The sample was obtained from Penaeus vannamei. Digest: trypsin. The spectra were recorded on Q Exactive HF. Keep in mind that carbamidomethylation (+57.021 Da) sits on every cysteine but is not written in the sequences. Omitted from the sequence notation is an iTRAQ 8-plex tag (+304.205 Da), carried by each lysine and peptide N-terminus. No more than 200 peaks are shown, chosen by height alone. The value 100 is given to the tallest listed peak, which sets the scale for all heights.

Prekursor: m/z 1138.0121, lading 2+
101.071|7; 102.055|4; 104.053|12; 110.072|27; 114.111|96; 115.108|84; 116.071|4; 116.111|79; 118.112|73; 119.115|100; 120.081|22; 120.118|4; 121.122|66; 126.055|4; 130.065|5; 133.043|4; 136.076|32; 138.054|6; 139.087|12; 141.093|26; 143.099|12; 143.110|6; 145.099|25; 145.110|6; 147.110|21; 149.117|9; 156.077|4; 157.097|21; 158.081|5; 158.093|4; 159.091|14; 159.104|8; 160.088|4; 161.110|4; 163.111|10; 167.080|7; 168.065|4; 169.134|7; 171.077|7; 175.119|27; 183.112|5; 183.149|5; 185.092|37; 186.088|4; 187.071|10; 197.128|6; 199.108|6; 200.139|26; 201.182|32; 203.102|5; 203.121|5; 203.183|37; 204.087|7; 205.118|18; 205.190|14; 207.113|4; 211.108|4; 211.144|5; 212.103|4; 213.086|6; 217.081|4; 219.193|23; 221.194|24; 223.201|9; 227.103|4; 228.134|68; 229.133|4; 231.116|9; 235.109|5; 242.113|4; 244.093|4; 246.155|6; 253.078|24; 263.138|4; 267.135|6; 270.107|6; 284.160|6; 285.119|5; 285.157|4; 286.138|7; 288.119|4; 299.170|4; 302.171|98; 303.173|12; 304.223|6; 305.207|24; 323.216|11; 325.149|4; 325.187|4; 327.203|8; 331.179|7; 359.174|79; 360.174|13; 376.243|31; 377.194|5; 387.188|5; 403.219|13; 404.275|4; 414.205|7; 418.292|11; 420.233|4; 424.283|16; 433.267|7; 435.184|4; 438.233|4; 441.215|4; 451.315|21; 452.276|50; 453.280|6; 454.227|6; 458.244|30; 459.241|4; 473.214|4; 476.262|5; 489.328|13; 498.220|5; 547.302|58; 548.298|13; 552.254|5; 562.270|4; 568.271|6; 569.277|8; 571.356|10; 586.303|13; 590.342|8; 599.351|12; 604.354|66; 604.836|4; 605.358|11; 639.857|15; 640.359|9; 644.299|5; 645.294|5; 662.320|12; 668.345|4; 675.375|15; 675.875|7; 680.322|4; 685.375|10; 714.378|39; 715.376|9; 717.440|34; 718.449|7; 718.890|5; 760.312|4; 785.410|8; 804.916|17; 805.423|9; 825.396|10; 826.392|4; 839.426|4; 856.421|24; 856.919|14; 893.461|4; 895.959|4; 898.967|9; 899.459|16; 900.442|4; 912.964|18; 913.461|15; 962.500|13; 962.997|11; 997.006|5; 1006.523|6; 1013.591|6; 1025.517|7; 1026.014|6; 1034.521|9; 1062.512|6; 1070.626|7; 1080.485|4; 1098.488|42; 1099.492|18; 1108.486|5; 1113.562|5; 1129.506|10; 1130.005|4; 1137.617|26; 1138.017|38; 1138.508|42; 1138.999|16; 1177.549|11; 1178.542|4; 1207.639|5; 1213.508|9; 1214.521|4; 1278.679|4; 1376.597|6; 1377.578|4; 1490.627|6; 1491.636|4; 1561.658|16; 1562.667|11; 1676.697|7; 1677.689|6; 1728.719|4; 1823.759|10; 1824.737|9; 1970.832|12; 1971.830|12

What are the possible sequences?
FFDANYDGSEYDAVMAR
P(correct): 0.99
Lower-ranked matches: -

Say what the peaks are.
175.119 is y1; 246.155 is y2; 377.194 is y3; 476.262 is y4; 547.302 is y5; 662.320 is y6; 825.396 is y7; 1098.488 is y10; 1213.508 is y11; 1376.597 is y12; 1490.627 is y13; 1561.658 is y14; 1676.697 is y15; 1823.759 is y16; 452.276 is b1; 599.351 is b2; 714.378 is b3; 785.410 is b4; 899.459 is b5; 1062.512 is b6; 1177.549 is b7; 1728.719 is b12; 158.093 is y1-NH3; 229.133 is y2-NH3; 459.241 is y4-NH3; 645.294 is y6-NH3; 1080.485 is y10-H2O; 424.283 is a1; 571.356 is a2; 1034.521 is a6; 1129.506 is precursor-NH3 2+; 1138.017 is precursor 2+; 286.138 is internal-DAV; 102.055 is immonium E; 104.053 is immonium M; 136.076 is immonium Y; 114.111 is reporter ion; 115.108 is reporter ion; 116.111 is reporter ion; 118.112 is reporter ion; 119.115 is reporter ion; 120.118 is reporter ion; 121.122 is reporter ion; 453.280 is b1 isotope; 715.376 is b3 isotope; 826.392 is y7 isotope; 1099.492 is y10 isotope; 1130.005 is precursor-NH3 2+ isotope; 1178.542 is b7 isotope; 1214.521 is y11 isotope; 1491.636 is y13 isotope; 1562.667 is y14 isotope; 1677.689 is y15 isotope

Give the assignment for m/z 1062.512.
The signal at m/z 1062.512 corresponds to b6, namely the first 6 residues (FFDANY), charge 1+.

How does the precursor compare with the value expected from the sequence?
Expected m/z 1138.0176; deviation -4.8 ppm.

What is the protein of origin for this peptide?
Microtubule-associated protein RP/EB family member 3 (C7M84_009833, A0A3R7QM52), residues 114 to 130.